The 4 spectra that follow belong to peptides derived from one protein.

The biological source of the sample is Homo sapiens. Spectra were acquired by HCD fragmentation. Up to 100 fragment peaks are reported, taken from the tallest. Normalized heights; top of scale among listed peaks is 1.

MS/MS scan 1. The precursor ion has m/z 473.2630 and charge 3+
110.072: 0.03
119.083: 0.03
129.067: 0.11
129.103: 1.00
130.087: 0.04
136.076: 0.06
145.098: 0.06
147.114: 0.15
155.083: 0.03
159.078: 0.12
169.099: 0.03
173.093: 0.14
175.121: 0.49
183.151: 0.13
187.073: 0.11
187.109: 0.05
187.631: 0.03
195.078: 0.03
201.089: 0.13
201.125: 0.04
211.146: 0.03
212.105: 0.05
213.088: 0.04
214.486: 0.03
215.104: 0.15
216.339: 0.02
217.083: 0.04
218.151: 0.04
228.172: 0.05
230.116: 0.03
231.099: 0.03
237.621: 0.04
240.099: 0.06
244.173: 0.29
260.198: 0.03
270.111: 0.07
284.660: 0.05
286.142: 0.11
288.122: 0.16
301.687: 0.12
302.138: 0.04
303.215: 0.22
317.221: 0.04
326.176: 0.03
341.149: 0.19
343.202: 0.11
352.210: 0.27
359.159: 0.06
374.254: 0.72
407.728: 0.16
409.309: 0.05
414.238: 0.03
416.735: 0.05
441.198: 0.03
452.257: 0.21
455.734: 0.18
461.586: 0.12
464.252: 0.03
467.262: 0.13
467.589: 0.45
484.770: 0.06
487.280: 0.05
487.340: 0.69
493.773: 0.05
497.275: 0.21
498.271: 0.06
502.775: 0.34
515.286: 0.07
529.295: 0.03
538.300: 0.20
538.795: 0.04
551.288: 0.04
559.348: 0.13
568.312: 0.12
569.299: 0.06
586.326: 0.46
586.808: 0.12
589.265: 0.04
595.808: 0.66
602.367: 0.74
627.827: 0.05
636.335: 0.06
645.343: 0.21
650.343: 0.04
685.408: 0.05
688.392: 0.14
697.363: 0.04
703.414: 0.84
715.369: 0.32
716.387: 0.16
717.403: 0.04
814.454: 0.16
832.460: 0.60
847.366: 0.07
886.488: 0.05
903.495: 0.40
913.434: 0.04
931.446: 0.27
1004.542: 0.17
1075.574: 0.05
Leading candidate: KVDATAETDLAKR (99%)
Identified fragments:
- 145.098: int AT-CO
- 155.083: int AT-H2O
- 159.078: int DA-CO
- 173.093: int AT
- 175.121: y(1)
- 187.073: int DA
- 187.109: int VD-CO
- 187.631: y(3)++
- 201.089: int AE
- 211.146: b(2)-NH3
- 213.088: int ET-H2O
- 215.104: int VD
- 217.083: int TD
- 228.172: b(2)
- 231.099: int ET
- 244.173: y(4)++
- 270.111: int DAT-H2O
- 284.660: b(6)-H2O++
- 286.142: int VDA
- 288.122: int DAT
- 301.687: y(5)++
- 302.138: int TAE
- 303.215: y(2)
- 326.176: b(3)-NH3
- 343.202: b(3)
- 352.210: y(6)++
- 359.159: int DATA
- 374.254: y(3)
- 407.728: y(7)-H2O++
- 414.238: b(4)
- 416.735: y(7)++
- 452.257: y(8)++
- 467.262: precursor-H2O+++
- 467.589: precursor-NH3+++
- 487.340: y(4)
- 493.773: y(9)-H2O++
- 497.275: b(5)-H2O
- 502.775: y(9)++
- 515.286: b(5)
- 529.295: y(10)-H2O++
- 538.300: y(10)++
- 568.312: b(6)-H2O
- 569.299: b(6)-NH3
- 586.326: b(6)
- 586.808: y(11)-H2O++
- 595.808: y(11)++
- 602.367: y(5)
- 636.335: y(12)-H2O++
- 645.343: y(12)++
- 685.408: y(6)-H2O
- 697.363: b(7)-H2O
- 703.414: y(6)
- 715.369: b(7)
- 814.454: y(7)-H2O
- 832.460: y(7)
- 903.495: y(8)
- 913.434: b(9)-H2O
- 931.446: b(9)
- 1004.542: y(9)
- 1075.574: y(10)

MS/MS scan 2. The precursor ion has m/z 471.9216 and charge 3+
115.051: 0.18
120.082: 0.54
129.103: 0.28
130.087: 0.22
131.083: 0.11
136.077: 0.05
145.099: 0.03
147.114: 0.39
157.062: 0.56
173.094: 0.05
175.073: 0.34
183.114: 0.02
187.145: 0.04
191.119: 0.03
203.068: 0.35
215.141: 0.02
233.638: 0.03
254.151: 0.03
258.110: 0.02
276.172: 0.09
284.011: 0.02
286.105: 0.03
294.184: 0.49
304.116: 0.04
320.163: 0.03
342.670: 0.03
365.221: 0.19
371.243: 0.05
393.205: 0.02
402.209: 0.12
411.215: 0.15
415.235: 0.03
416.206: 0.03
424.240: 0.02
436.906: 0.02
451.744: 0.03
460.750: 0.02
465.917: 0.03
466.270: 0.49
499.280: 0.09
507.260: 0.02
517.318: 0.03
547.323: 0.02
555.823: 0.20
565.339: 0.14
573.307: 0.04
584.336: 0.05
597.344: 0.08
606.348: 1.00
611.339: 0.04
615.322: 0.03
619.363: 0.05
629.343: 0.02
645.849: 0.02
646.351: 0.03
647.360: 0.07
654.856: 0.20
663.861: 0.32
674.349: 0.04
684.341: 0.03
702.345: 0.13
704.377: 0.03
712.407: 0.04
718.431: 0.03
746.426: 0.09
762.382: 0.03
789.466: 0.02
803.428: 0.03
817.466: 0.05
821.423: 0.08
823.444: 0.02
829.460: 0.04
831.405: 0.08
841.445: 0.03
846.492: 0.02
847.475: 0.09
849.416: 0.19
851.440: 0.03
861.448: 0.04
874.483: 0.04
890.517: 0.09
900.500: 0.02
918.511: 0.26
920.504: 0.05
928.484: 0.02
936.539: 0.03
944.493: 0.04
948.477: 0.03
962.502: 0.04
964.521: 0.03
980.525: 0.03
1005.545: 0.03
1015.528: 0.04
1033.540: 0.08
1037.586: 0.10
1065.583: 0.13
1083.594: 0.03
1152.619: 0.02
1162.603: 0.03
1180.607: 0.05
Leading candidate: SDTLREFVTAFK (99%)
Identified fragments:
- 120.082: Imm-F
- 129.103: y(1)-H2O
- 130.087: y(1)-NH3
- 145.099: int TA-CO
- 147.114: y(1)
- 173.094: int TA
- 175.073: a(2)
- 183.114: y(3)++
- 187.145: int TL-CO
- 203.068: b(2)
- 215.141: int TL
- 233.638: y(4)++
- 276.172: y(2)-H2O
- 286.105: b(3)-H2O
- 294.184: y(2)
- 304.116: b(3)
- 320.163: int TAF
- 342.670: b(6)-H2O++
- 365.221: y(3)
- 371.243: int TLR
- 416.206: b(7)-H2O++
- 465.917: precursor-H2O+++
- 466.270: y(4)
- 499.280: y(8)++
- 547.323: y(5)-H2O
- 555.823: y(9)++
- 565.339: y(5)
- 573.307: b(5)
- 597.344: y(10)-H2O++
- 606.348: y(10)++
- 654.856: y(11)-H2O++
- 663.861: y(11)++
- 674.349: a(6)
- 684.341: b(6)-H2O
- 702.345: b(6)
- 712.407: y(6)
- 821.423: a(7)
- 823.444: y(7)-H2O
- 831.405: b(7)-H2O
- 841.445: y(7)
- 849.416: b(7)
- 948.477: b(8)
- 980.525: y(8)-NH3

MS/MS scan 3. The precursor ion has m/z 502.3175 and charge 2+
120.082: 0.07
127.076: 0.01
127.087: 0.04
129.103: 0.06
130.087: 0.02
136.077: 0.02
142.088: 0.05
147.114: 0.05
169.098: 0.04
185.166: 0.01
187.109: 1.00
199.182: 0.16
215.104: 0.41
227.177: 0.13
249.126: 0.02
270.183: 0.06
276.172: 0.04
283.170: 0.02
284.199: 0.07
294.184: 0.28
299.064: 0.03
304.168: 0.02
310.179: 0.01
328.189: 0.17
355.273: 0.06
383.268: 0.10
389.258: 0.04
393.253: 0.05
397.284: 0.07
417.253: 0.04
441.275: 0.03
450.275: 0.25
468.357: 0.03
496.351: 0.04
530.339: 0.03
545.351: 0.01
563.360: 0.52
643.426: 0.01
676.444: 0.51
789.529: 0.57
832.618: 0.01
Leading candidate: DVIIIGVFK (99%)
Identified fragments:
- 120.082: Imm-F
- 129.103: y(1)-H2O
- 130.087: y(1)-NH3
- 147.114: y(1)
- 187.109: a(2)
- 199.182: int II-CO
- 215.104: b(2)
- 227.177: int II
- 270.183: int IGV
- 276.172: y(2)-H2O
- 284.199: int IIG
- 294.184: y(2)
- 304.168: int GVF
- 310.179: b(3)-H2O
- 328.189: b(3)
- 383.268: int IIGV
- 393.253: y(3)
- 397.284: int IIIG
- 417.253: int IGVF
- 441.275: b(4)
- 450.275: y(4)
- 563.360: y(5)
- 676.444: y(6)
- 789.529: y(7)

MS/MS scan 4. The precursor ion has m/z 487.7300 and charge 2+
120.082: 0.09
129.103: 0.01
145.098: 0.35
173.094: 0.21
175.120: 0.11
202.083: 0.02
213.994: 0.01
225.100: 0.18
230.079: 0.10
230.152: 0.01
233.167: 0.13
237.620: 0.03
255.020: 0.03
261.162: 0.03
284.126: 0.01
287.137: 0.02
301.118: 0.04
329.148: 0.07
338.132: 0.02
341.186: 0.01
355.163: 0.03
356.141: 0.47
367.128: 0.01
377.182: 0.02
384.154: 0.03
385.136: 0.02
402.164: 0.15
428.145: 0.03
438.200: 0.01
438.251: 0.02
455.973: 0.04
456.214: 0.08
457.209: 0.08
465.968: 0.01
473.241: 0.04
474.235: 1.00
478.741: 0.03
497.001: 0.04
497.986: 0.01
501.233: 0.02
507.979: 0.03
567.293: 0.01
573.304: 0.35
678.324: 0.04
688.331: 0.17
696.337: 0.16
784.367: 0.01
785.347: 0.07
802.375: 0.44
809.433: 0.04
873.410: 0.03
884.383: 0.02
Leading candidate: TANDVPSDR (90%)
Identified fragments:
- 145.098: a(2)
- 173.094: b(2)
- 175.120: y(1)
- 202.083: int ND-CO
- 230.079: int ND
- 237.620: y(4)++
- 287.137: b(3)
- 301.118: int AND
- 329.148: int NDV
- 377.182: y(3)
- 384.154: b(4)-H2O
- 385.136: b(4)-NH3
- 402.164: b(4)
- 457.209: y(4)-NH3
- 473.241: a(5)
- 474.235: y(4)
- 501.233: b(5)
- 573.304: y(5)
- 688.331: y(6)
- 784.367: y(7)-H2O
- 785.347: y(7)-NH3
- 802.375: y(7)
- 873.410: y(8)

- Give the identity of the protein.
  Protein disulfide-isomerase A4 (PDIA4, P13667).

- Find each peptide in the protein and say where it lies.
  KVDATAETDLAKR (234-246), DVIIIGVFK (305-313), SDTLREFVTAFK (495-506), TANDVPSDR (586-594).

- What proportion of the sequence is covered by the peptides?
  Residue count: 43 covered of 645 total (7%).